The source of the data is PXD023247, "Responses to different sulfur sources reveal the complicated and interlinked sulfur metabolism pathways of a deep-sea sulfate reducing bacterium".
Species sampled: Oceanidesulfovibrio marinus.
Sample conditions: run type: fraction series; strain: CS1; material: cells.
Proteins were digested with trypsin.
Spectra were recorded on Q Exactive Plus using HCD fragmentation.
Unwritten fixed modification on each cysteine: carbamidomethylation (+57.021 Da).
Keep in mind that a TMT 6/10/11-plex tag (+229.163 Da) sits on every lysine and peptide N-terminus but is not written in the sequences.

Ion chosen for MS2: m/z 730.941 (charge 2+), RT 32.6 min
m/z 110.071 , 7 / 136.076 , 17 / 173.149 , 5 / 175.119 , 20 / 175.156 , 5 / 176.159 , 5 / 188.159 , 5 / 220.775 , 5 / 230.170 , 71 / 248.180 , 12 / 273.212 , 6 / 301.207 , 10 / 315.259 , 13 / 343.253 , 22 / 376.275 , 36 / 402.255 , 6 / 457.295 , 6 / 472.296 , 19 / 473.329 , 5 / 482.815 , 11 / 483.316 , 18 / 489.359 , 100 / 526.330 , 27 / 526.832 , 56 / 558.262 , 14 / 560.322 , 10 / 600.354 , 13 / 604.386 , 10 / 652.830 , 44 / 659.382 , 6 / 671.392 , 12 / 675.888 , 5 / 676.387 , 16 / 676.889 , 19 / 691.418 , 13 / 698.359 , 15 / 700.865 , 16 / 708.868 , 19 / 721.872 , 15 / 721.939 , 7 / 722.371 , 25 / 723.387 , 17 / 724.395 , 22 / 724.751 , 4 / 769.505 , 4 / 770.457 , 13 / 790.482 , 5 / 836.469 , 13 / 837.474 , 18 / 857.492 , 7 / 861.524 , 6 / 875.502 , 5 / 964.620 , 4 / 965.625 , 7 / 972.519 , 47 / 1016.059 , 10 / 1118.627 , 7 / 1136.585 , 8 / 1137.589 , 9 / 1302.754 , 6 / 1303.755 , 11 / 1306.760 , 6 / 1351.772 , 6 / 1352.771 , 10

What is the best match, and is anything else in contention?
IEQAVSN(deam)LK
Confidence in the match: 0.99

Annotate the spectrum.
230.170: intact tag, 315.259: a1, 343.253: b1, 376.275: y1, 472.296: b2, 489.359: y2, 600.354: b3, 604.386: y3, 671.392: b4, 691.418: y4, 721.939: precursor-18^2, 770.457: b5, 790.482: y5, 857.492: b6, 861.524: y6, 972.519: b7, 1118.627: y8

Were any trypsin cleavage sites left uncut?
Missed cleavages: none.

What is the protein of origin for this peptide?
Uncharacterized protein (E8L03_10300, A0ABX6NFF3), residues 870 to 878 (shared; other genes: 1).

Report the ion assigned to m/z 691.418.
The identity of the m/z 691.418 peak is y4: the last 4 residues (SNLK), charge 1+.

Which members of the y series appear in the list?
y1, y2, y3, y4, y5, y6 and y8.